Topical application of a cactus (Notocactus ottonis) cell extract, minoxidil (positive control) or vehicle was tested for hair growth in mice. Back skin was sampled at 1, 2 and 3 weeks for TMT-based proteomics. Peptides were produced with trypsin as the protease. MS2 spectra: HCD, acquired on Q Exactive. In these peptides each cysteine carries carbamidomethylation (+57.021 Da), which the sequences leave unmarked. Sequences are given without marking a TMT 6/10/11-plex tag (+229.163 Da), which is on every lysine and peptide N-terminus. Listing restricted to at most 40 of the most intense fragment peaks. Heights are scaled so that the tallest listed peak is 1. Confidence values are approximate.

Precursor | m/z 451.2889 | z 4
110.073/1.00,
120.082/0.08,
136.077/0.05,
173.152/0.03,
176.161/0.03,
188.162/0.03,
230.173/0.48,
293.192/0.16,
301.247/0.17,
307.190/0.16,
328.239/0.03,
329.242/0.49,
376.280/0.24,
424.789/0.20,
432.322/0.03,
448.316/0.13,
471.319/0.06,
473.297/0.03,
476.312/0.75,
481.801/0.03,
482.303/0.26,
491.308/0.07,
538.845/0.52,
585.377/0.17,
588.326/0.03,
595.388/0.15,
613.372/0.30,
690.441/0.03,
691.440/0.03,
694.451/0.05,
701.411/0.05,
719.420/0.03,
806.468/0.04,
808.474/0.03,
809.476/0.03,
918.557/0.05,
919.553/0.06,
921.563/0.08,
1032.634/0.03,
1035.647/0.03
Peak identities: 376.280 y1 +K | 491.308 y2 +D | 424.789 y3^2 +K | 482.303 y4^2 +D | 538.845 y5^2 +L | 595.388 y6^2 +I | 329.242 b1 +V | 476.312 b2 +F | 613.372 b3 +H | 307.190 b3^2 | 473.297 y2-18 | 301.247 a1 | 448.316 a2 | 585.377 a3 | 588.326 int(DKD) | 701.411 int(LDKD) | 110.073 imm H | 120.082 imm F | 230.173 tag ion
Proposed sequence: VFHILDKDK (confidence 99%)
PTMs: only the fixed ones; Molecular formula: C76[13C]12H143N16[15N]3O20; Calculated mass: 1801.1070 Da; Precursor error: +10.8 ppm; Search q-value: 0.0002; Protein: Parvalbumin alpha (Pvalb, P32848); Neutral mass: 1801.126 Da; Order not fixed by the main ion series: none